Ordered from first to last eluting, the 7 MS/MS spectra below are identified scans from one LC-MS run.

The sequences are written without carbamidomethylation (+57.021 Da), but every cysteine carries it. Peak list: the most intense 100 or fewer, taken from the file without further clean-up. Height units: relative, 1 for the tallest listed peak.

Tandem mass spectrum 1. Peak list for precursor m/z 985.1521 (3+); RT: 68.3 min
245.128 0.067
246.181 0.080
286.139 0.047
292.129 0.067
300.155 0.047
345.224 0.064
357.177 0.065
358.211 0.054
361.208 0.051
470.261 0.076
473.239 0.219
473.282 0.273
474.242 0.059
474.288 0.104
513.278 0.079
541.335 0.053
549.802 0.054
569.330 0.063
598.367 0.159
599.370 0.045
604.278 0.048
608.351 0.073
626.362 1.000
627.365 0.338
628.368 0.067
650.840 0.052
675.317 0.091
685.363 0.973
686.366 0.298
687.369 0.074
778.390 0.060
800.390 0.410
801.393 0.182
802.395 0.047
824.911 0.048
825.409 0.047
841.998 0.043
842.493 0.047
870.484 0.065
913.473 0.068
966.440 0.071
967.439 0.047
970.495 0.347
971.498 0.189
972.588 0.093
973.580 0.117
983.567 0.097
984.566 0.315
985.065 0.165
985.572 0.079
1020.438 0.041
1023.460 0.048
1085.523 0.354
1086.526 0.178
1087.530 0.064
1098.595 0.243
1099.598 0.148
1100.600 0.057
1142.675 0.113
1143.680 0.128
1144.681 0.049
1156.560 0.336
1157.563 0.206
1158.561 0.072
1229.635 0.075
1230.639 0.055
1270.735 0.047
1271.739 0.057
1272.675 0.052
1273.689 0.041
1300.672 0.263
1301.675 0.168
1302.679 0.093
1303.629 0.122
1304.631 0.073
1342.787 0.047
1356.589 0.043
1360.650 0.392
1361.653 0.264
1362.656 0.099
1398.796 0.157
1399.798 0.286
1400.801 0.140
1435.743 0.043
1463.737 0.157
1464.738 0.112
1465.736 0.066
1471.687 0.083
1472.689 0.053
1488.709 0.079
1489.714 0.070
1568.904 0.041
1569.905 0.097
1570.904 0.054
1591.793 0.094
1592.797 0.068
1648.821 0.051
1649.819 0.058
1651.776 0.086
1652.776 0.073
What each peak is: {"245.128": "internal PF", "286.139": "internal DGI", "292.129": "internal YQ", "345.224": "y3", "357.177": "internal ADGI", "358.211": "internal IPF", "473.239": "internal PFLD", "473.282": "y5", "474.242": "internal PFLD iso1", "474.288": "y5 iso1", "513.278": "b4", "549.802": "b9(2+)", "598.367": "a5", "599.370": "a5 iso1", "604.278": "internal PFLDM", "608.351": "b5-H2O", "626.362": "b5", "627.365": "b5 iso1", "628.368": "b5 iso2", "650.840": "b11(2+)", "675.317": "internal PFLDMA", "685.363": "y7", "686.366": "y7 iso1", "687.369": "y7 iso2", "800.390": "y8", "801.393": "y8 iso1", "802.395": "y8 iso2", "824.911": "b14(2+)", "825.409": "b14(2+) iso1", "842.493": "a7", "870.484": "b7", "913.473": "y9", "970.495": "y10", "971.498": "y10 iso1", "1085.523": "y11", "1086.526": "y11 iso1", "1087.530": "y11 iso2", "1098.595": "b9", "1099.598": "b9 iso1", "1100.600": "b9 iso2", "1156.560": "y12", "1157.563": "y12 iso1", "1158.561": "y12 iso2", "1229.635": "b10", "1230.639": "b10 iso1", "1272.675": "a11", "1273.689": "a11 iso1", "1300.672": "b11", "1301.675": "b11 iso1", "1302.679": "b11 iso2", "1303.629": "y13", "1304.631": "y13 iso1", "1360.650": "y14", "1361.653": "y14 iso1", "1362.656": "y14 iso2", "1435.743": "a12", "1463.737": "b12", "1464.738": "b12 iso1", "1465.736": "b12 iso2", "1471.687": "y15-NH3", "1472.689": "y15-NH3 iso1", "1488.709": "y15", "1489.714": "y15 iso1", "1591.793": "b13", "1592.797": "b13 iso1", "1648.821": "b14", "1649.819": "b14 iso1", "1651.776": "y16", "1652.776": "y16 iso1"}
Best match: ERNLIPFLDMAYQGFADGIDPDGAAVR picked at isotope +2
Confidence: 0.99
Runners-up: none found

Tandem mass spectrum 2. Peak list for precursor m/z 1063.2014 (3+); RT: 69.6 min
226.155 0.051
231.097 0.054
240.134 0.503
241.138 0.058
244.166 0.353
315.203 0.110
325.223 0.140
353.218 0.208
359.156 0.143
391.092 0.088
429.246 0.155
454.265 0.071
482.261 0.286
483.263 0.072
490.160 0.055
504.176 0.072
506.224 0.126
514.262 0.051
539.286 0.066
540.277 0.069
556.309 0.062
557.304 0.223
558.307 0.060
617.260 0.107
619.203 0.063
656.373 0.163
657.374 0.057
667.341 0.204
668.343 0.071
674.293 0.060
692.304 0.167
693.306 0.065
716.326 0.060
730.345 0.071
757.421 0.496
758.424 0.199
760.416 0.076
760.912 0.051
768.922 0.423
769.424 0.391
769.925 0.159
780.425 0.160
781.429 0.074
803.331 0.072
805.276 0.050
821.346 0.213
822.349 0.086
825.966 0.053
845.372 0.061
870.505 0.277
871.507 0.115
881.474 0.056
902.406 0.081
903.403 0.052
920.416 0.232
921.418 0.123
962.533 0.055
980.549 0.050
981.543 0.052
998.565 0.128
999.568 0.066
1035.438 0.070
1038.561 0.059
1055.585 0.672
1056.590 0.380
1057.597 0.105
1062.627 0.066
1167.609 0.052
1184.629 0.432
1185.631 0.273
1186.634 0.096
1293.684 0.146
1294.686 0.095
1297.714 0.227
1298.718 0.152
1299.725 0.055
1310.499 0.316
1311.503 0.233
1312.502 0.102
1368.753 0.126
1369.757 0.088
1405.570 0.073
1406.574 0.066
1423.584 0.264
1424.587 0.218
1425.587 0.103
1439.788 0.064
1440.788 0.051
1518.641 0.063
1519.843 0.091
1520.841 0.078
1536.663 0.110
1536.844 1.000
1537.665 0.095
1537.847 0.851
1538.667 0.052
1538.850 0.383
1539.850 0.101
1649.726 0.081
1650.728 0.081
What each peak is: {"226.155": "y2-H2O", "231.097": "b2", "240.134": "internal PAA", "241.138": "internal PAA iso1", "244.166": "y2", "315.203": "y3", "353.218": "internal IPAA", "359.156": "b3", "391.092": "internal DCD", "429.246": "y4", "482.261": "internal PAALE", "483.263": "internal PAALE iso1", "490.160": "internal VDCD", "504.176": "internal EVDC", "506.224": "b4", "539.286": "internal PAALEG", "540.277": "y5-NH3", "557.304": "y5", "558.307": "y5 iso1", "656.373": "y6", "657.374": "y6 iso1", "674.293": "b5-H2O", "692.304": "b5", "693.306": "b5 iso1", "757.421": "y7", "758.424": "y7 iso1", "760.416": "y15-NH3(2+)", "760.912": "y15-NH3(2+) iso1", "768.922": "y15(2+)", "769.424": "y15(2+) iso1", "769.925": "y15(2+) iso2", "803.331": "b6-H2O", "821.346": "b6", "822.349": "b6 iso1", "870.505": "y8", "871.507": "y8 iso1", "902.406": "b7-H2O", "903.403": "b7-H2O iso1", "920.416": "b7", "921.418": "b7 iso1", "980.549": "y9-H2O", "981.543": "y9-NH3", "998.565": "y9", "999.568": "y9 iso1", "1035.438": "b8", "1038.561": "y10-NH3", "1055.585": "y10", "1056.590": "y10 iso1", "1057.597": "y10 iso2", "1167.609": "y11-NH3", "1184.629": "y11", "1185.631": "y11 iso1", "1186.634": "y11 iso2", "1297.714": "y12", "1298.718": "y12 iso1", "1299.725": "y12 iso2", "1310.499": "b10", "1311.503": "b10 iso1", "1312.502": "b10 iso2", "1368.753": "y13", "1369.757": "y13 iso1", "1405.570": "b11-H2O", "1406.574": "b11-H2O iso1", "1423.584": "b11", "1424.587": "b11 iso1", "1425.587": "b11 iso2", "1439.788": "y14", "1440.788": "y14 iso1", "1536.663": "b12", "1536.844": "y15", "1537.665": "b12 iso1", "1537.847": "y15 iso1", "1538.667": "b12 iso2", "1538.850": "y15 iso2", "1539.850": "y15 iso3"}
Best match: TEQFWEVDCDILIPAALEGQITVQNAPK picked at isotope +2
Confidence: 0.99
Runners-up: none found

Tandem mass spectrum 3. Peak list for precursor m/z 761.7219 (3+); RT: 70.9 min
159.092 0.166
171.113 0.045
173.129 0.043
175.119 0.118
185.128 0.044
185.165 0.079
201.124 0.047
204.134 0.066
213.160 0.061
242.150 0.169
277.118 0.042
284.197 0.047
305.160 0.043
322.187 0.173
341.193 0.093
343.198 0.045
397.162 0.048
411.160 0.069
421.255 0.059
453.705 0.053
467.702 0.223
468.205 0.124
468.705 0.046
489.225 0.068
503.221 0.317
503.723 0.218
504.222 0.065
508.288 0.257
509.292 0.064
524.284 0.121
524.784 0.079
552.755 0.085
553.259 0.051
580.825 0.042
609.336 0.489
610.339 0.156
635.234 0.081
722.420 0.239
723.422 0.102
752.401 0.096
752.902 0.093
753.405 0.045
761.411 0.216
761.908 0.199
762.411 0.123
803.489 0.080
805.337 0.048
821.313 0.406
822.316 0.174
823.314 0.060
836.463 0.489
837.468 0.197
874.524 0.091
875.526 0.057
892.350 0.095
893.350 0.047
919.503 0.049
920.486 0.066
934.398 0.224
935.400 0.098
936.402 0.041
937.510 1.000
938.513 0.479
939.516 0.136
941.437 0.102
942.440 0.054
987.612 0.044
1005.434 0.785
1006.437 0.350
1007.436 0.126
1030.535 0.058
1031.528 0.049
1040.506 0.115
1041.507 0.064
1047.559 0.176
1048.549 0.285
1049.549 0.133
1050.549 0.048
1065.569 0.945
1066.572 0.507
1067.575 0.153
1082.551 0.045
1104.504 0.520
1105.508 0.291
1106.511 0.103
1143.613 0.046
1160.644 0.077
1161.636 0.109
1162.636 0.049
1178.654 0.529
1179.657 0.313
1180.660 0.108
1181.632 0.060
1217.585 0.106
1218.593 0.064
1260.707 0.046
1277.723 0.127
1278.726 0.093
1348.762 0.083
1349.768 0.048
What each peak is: {"159.092": "Imm-W", "171.113": "internal AV", "175.119": "y1", "185.128": "internal LA", "185.165": "internal VI-CO", "213.160": "internal VI", "242.150": "internal IQ", "284.197": "internal LAV", "305.160": "y2-NH3", "322.187": "y2", "343.198": "internal IQT", "411.160": "b6(2+)", "421.255": "y3", "467.702": "b7(2+)", "468.205": "b7(2+) iso1", "468.705": "b7(2+) iso2", "503.221": "b8(2+)", "503.723": "b8(2+) iso1", "504.222": "b8(2+) iso2", "508.288": "y4", "509.292": "y4 iso1", "524.284": "y9-H2O(2+)", "524.784": "y9-H2O(2+) iso1", "552.755": "b9(2+)", "553.259": "b9(2+) iso1", "580.825": "y10-H2O(2+)", "609.336": "y5", "610.339": "y5 iso1", "635.234": "b5", "722.420": "y6", "723.422": "y6 iso1", "821.313": "b6", "822.316": "b6 iso1", "823.314": "b6 iso2", "836.463": "y7", "837.468": "y7 iso1", "919.503": "y8-H2O", "920.486": "y8-NH3", "934.398": "b7", "935.400": "b7 iso1", "936.402": "b7 iso2", "937.510": "y8", "938.513": "y8 iso1", "939.516": "y8 iso2", "941.437": "b8-CH4SO", "942.440": "b8-CH4SO iso1", "1005.434": "b8", "1006.437": "b8 iso1", "1007.436": "b8 iso2", "1040.506": "b9-CH4SO", "1041.507": "b9-CH4SO iso1", "1047.559": "y9-H2O", "1048.549": "y9-NH3", "1049.549": "y9-NH3 iso1", "1050.549": "y9-NH3 iso2", "1065.569": "y9", "1066.572": "y9 iso1", "1067.575": "y9 iso2", "1104.504": "b9", "1105.508": "b9 iso1", "1106.511": "b9 iso2", "1160.644": "y10-H2O", "1161.636": "y10-NH3", "1162.636": "y10-NH3 iso1", "1178.654": "y10", "1179.657": "y10 iso1", "1180.660": "y10 iso2", "1217.585": "b10", "1218.593": "b10 iso1", "1277.723": "y11", "1278.726": "y11 iso1", "1348.762": "y12", "1349.768": "y12 iso1"}
Best match: M(+15.99)KDEDWLAVIQTNLTSVFR picked at isotope +1
Confidence: 0.99
Runners-up: none found

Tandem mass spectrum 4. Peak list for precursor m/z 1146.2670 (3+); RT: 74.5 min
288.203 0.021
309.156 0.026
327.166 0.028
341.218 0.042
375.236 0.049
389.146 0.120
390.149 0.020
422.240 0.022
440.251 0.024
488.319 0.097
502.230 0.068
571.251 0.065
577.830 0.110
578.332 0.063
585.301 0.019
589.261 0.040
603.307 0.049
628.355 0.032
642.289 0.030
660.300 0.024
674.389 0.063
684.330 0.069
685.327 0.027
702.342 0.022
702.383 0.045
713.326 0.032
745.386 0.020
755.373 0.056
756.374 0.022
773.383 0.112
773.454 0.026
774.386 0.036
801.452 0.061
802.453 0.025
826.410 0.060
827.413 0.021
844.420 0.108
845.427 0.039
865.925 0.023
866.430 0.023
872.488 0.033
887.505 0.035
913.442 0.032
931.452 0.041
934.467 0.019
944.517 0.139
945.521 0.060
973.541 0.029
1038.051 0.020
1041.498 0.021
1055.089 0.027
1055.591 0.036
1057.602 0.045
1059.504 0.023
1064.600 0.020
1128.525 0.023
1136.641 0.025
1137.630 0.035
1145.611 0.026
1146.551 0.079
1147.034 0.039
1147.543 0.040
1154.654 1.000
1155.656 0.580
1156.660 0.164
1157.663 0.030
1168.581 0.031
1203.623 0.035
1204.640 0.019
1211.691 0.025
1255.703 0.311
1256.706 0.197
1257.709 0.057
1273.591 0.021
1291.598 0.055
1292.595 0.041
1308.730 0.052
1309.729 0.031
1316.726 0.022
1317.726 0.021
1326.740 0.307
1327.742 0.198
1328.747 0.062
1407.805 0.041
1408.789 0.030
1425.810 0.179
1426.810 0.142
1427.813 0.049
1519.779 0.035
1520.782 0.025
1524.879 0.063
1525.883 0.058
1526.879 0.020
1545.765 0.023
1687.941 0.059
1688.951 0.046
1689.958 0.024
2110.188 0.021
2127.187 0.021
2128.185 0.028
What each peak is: {"288.203": "y2", "327.166": "internal PAGT", "375.236": "y3", "389.146": "b3", "390.149": "b3 iso1", "440.251": "internal PAGTL", "488.319": "y4", "502.230": "b4", "571.251": "b5-H2O", "577.830": "y11(2+)", "578.332": "y11(2+) iso1", "589.261": "b5", "628.355": "y12(2+)", "674.389": "y6", "684.330": "b6-H2O", "702.342": "b6", "745.386": "a7", "755.373": "b7-H2O", "756.374": "b7-H2O iso1", "773.383": "b7", "773.454": "y7", "774.386": "b7 iso1", "826.410": "b8-H2O", "827.413": "b8-H2O iso1", "844.420": "b8", "845.427": "b8 iso1", "913.442": "b9-H2O", "931.452": "b9", "944.517": "y9", "945.521": "y9 iso1", "1041.498": "b10-H2O", "1055.089": "y21-H2O(2+)", "1055.591": "y21-H2O(2+) iso1", "1057.602": "y10", "1059.504": "b10", "1128.525": "b11-H2O", "1136.641": "y11-H2O", "1137.630": "y11-NH3", "1154.654": "y11", "1155.656": "y11 iso1", "1156.660": "y11 iso2", "1157.663": "y11 iso3", "1255.703": "y12", "1256.706": "y12 iso1", "1257.709": "y12 iso2", "1291.598": "b12-H2O", "1292.595": "b12-H2O iso1", "1308.730": "y13-H2O", "1309.729": "y13-H2O iso1", "1326.740": "y13", "1327.742": "y13 iso1", "1328.747": "y13 iso2", "1407.805": "y14-H2O", "1408.789": "y14-NH3", "1425.810": "y14", "1426.810": "y14 iso1", "1427.813": "y14 iso2", "1524.879": "y15", "1525.883": "y15 iso1", "1526.879": "y15 iso2", "1687.941": "y16", "1688.951": "y16 iso1", "1689.958": "y16 iso2", "2127.187": "y21", "2128.185": "y21 iso1"}
Best match: SDWISLAASQSYPAGTLYVVATPIGNVADLSLR picked at isotope +1
Confidence: 0.99
Runners-up: none found

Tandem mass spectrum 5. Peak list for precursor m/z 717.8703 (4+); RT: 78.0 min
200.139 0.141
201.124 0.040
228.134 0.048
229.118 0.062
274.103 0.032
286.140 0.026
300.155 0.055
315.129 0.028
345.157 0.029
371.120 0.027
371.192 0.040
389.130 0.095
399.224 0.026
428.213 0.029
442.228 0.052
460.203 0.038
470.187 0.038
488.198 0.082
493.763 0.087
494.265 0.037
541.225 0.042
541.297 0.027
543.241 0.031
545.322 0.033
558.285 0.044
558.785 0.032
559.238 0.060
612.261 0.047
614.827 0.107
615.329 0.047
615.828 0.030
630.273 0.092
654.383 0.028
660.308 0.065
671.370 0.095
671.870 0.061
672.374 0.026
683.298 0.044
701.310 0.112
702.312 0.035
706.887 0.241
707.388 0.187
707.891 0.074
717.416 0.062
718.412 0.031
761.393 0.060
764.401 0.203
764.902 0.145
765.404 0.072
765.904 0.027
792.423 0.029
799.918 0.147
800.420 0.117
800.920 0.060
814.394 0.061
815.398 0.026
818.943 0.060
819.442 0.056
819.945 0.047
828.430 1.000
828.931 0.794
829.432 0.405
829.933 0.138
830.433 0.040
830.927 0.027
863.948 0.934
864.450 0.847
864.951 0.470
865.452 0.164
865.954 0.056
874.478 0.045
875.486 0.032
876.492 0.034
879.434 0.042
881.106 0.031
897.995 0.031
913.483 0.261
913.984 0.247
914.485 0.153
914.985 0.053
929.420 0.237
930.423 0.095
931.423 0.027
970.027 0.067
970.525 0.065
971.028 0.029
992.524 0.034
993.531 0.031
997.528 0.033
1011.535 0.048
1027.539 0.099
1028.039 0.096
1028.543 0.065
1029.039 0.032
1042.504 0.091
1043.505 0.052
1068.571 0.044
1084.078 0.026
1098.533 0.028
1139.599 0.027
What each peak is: {"201.124": "internal LD-CO", "228.134": "internal VAG", "229.118": "internal LD", "274.103": "b3", "286.140": "internal DVA", "300.155": "internal ALD", "315.129": "internal AGAD", "371.120": "b4-H2O", "371.192": "internal AALD", "389.130": "b4", "399.224": "internal DLVA", "460.203": "a5", "470.187": "b5-H2O", "488.198": "b5", "493.763": "y9(2+)", "494.265": "y9(2+) iso1", "541.225": "b6-H2O", "558.285": "y10(2+)", "558.785": "y10(2+) iso1", "559.238": "b6", "612.261": "b7-H2O", "614.827": "y11(2+)", "615.329": "y11(2+) iso1", "615.828": "y11(2+) iso2", "630.273": "b7", "660.308": "y6", "671.370": "y12(2+)", "671.870": "y12(2+) iso1", "672.374": "y12(2+) iso2", "683.298": "b8-H2O", "701.310": "b8", "702.312": "b8 iso1", "706.887": "y13(2+)", "707.388": "y13(2+) iso1", "707.891": "y13(2+) iso2", "764.401": "y14(2+)", "764.902": "y14(2+) iso1", "765.404": "y14(2+) iso2", "765.904": "y14(2+) iso3", "799.918": "y15(2+)", "800.420": "y15(2+) iso1", "800.920": "y15(2+) iso2", "814.394": "b9", "815.398": "b9 iso1", "828.430": "y16(2+)", "828.931": "y16(2+) iso1", "829.432": "y16(2+) iso2", "829.933": "y16(2+) iso3", "863.948": "y17(2+)", "864.450": "y17(2+) iso1", "864.951": "y17(2+) iso2", "865.452": "y17(2+) iso3", "913.483": "y18(2+)", "913.984": "y18(2+) iso1", "914.485": "y18(2+) iso2", "914.985": "y18(2+) iso3", "929.420": "b10", "930.423": "b10 iso1", "931.423": "b10 iso2", "970.027": "y19(2+)", "970.525": "y19(2+) iso1", "971.028": "y19(2+) iso2", "1027.539": "y20(2+)", "1028.039": "y20(2+) iso1", "1028.543": "y20(2+) iso2", "1029.039": "y20(2+) iso3", "1042.504": "b11", "1043.505": "b11 iso1", "1084.078": "y21(2+)", "1098.533": "y10-NH3"}
Best match: SADDVAAALDLVAGADALIEGLRPGAMER picked at isotope +1
Confidence: 0.99
Runners-up: none found

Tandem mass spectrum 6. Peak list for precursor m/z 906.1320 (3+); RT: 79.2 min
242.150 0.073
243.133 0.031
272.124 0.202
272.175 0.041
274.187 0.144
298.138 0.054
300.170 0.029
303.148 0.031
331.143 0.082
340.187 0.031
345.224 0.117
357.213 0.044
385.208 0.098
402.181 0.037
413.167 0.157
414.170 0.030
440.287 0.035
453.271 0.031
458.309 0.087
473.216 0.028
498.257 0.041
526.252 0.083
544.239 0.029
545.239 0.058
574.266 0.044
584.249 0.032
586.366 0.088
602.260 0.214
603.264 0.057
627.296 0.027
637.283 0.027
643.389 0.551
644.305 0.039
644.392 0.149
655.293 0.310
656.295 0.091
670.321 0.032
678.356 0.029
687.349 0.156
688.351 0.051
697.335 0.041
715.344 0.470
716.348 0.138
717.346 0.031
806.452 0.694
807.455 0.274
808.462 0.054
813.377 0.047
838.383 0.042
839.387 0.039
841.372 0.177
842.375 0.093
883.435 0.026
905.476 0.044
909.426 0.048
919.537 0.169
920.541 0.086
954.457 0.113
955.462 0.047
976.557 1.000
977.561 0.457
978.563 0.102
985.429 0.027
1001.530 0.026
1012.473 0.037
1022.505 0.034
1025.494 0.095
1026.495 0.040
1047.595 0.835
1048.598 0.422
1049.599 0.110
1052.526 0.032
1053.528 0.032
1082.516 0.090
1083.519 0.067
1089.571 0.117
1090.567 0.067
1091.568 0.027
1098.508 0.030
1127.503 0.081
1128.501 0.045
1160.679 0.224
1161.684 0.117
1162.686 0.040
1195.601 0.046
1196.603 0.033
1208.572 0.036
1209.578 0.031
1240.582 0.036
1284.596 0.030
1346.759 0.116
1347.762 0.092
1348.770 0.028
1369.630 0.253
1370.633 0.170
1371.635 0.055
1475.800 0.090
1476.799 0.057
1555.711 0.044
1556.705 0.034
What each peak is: {"242.150": "internal QL", "243.133": "internal EI", "272.124": "b3", "272.175": "internal WL-CO", "274.187": "y2", "298.138": "internal PAE", "300.170": "internal WL", "331.143": "internal ICG", "345.224": "y3", "357.213": "a4", "385.208": "b4", "413.167": "internal PAED", "414.170": "internal PAED iso1", "458.309": "y4", "526.252": "internal PAEDI", "544.239": "internal DIEW", "545.239": "b5", "574.266": "a6", "584.249": "b6-H2O", "586.366": "y5", "602.260": "b6", "603.264": "b6 iso1", "643.389": "y6", "644.392": "y6 iso1", "655.293": "internal PAEDIE", "656.295": "internal PAEDIE iso1", "687.349": "a7", "688.351": "a7 iso1", "697.335": "b7-H2O", "715.344": "b7", "716.348": "b7 iso1", "717.346": "b7 iso2", "806.452": "y7", "807.455": "y7 iso1", "808.462": "y7 iso2", "883.435": "b9", "919.537": "y8", "920.541": "y8 iso1", "976.557": "y9", "977.561": "y9 iso1", "978.563": "y9 iso2", "1012.473": "b10", "1047.595": "y10", "1048.598": "y10 iso1", "1049.599": "y10 iso2", "1127.503": "b11", "1128.501": "b11 iso1", "1160.679": "y11", "1161.684": "y11 iso1", "1162.686": "y11 iso2", "1240.582": "b12", "1346.759": "y12", "1347.762": "y12 iso1", "1348.770": "y12 iso2", "1369.630": "b13", "1370.633": "b13 iso1", "1371.635": "b13 iso2", "1475.800": "y13", "1476.799": "y13 iso1", "1555.711": "b14", "1556.705": "b14 iso1"}
Best match: AAEICGIPAEDIEWLAGLYGQLAVR picked at isotope +1
Confidence: 0.99
Runners-up: none found

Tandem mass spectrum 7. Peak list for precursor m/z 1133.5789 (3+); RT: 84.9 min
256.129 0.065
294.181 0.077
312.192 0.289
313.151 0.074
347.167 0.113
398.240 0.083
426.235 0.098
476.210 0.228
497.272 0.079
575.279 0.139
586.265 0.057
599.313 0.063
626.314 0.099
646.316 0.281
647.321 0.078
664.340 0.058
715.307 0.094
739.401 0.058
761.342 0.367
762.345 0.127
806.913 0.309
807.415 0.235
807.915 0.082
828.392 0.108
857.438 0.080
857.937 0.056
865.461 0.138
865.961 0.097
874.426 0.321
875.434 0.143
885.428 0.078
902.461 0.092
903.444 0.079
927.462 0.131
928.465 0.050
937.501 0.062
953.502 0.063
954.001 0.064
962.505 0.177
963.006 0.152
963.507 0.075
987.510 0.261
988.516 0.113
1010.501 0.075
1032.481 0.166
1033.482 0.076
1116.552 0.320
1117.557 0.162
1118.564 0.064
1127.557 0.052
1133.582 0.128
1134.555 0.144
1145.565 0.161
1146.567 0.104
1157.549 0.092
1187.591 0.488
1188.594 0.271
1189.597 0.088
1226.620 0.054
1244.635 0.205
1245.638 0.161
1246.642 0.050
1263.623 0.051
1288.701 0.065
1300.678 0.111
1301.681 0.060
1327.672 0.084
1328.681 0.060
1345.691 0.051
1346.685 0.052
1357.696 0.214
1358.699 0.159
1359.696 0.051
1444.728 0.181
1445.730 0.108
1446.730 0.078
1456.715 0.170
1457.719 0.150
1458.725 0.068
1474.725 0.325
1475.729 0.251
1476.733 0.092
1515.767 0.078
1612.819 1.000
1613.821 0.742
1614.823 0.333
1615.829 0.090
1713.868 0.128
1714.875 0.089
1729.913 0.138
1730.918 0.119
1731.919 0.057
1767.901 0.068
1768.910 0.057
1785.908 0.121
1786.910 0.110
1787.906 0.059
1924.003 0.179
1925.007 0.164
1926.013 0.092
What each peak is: {"256.129": "internal PAS", "294.181": "internal PLT-H2O", "312.192": "internal PLT", "313.151": "internal PASG", "347.167": "y3", "426.235": "internal PASGI", "476.210": "y4", "497.272": "internal PASGIA", "575.279": "y5", "586.265": "internal PCGGTI", "646.316": "y6", "647.321": "y6 iso1", "761.342": "y7", "762.345": "y7 iso1", "806.913": "y16(2+)", "807.415": "y16(2+) iso1", "807.915": "y16(2+) iso2", "857.438": "y17(2+)", "857.937": "y17(2+) iso1", "874.426": "y8", "875.434": "y8 iso1", "885.428": "b9-H2O", "903.444": "b9", "953.502": "y19-H2O(2+)", "954.001": "y19-H2O(2+) iso1", "962.505": "y19(2+)", "963.006": "y19(2+) iso1", "963.507": "y19(2+) iso2", "987.510": "y9", "988.516": "y9 iso1", "1032.481": "b10", "1033.482": "b10 iso1", "1116.552": "y10", "1117.557": "y10 iso1", "1118.564": "y10 iso2", "1145.565": "b11", "1146.567": "b11 iso1", "1187.591": "y11", "1188.594": "y11 iso1", "1189.597": "y11 iso2", "1226.620": "b12-H2O", "1244.635": "b12", "1245.638": "b12 iso1", "1246.642": "b12 iso2", "1300.678": "y12", "1301.681": "y12 iso1", "1327.672": "b13-H2O", "1328.681": "b13-H2O iso1", "1345.691": "b13", "1346.685": "b13 iso1", "1357.696": "y13", "1358.699": "y13 iso1", "1359.696": "y13 iso2", "1444.728": "y14", "1445.730": "y14 iso1", "1446.730": "a14", "1456.715": "b14-H2O", "1457.719": "b14-H2O iso1", "1458.725": "b14-H2O iso2", "1474.725": "b14", "1475.729": "b14 iso1", "1476.733": "b14 iso2", "1515.767": "y15", "1612.819": "y16", "1613.821": "y16 iso1", "1614.823": "y16 iso2", "1615.829": "y16 iso3", "1713.868": "y17", "1714.875": "y17 iso1", "1767.901": "b17-H2O", "1768.910": "b17-H2O iso1", "1785.908": "b17", "1786.910": "b17 iso1", "1787.906": "b17 iso2", "1924.003": "y19", "1925.007": "y19 iso1", "1926.013": "y19 iso2"}
Best match: FGLPCGGTIELVTEPLTPASGIAELLDAVEN(+0.98)GR picked at isotope +1
Confidence: 0.90
Runners-up: none found

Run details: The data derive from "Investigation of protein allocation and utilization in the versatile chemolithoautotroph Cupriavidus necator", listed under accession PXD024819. The sample derives from Cupriavidus necator H16. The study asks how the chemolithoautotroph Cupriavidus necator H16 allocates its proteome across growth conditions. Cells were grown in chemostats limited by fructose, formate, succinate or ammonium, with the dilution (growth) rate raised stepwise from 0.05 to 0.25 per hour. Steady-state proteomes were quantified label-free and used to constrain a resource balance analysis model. Peptides were generated by digestion with trypsin. The fragmentation method was HCD, and the measurements were made on Q Exactive HF.